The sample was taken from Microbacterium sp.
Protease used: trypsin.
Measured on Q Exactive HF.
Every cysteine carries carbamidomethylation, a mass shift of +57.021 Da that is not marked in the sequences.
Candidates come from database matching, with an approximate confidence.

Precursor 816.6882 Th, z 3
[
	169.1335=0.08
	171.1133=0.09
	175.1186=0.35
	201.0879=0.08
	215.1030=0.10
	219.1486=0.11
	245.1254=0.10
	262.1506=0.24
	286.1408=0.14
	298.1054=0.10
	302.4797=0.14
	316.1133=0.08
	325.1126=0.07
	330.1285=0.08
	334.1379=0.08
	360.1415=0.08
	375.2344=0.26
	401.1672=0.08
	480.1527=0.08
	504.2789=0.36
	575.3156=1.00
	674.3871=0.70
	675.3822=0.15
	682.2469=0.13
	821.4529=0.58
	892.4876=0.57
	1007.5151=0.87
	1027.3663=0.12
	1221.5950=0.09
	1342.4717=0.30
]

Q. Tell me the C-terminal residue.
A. Arginine (R).

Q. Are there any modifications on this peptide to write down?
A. No modifications to list.

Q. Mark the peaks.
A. internal VA at 171.11, y1 at 175.12, internal EA at 201.09, internal DV at 215.10, y2-NH3 at 245.13, y2 at 262.15, internal ADV at 286.14, internal EAD-H2O at 298.11, internal EAD at 316.11, internal EEA at 330.13, internal DAF at 334.14, internal TEE at 360.14, y3 at 375.23, internal ADVD at 401.17, internal CGFD at 480.15, y4 at 504.28, y5 at 575.32, y6 at 674.39, b5 at 682.25, y7 at 821.45, y8 at 892.49, y9 at 1007.52, b8 at 1027.37, b11 at 1342.47

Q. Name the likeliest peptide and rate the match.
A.
  WMCGFDTEEADVDAFVAELSR, probability 99%

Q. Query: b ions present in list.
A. b5, b8 and b11.

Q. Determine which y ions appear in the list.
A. y1, y2, y3, y4, y5, y6, y7, y8 and y9.

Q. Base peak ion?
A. m/z 575.3156 is due to y5, that is, the last 5 residues (AELSR), charge 1+.

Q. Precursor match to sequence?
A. The error is +0.7 ppm, given a calculated m/z of 816.6876.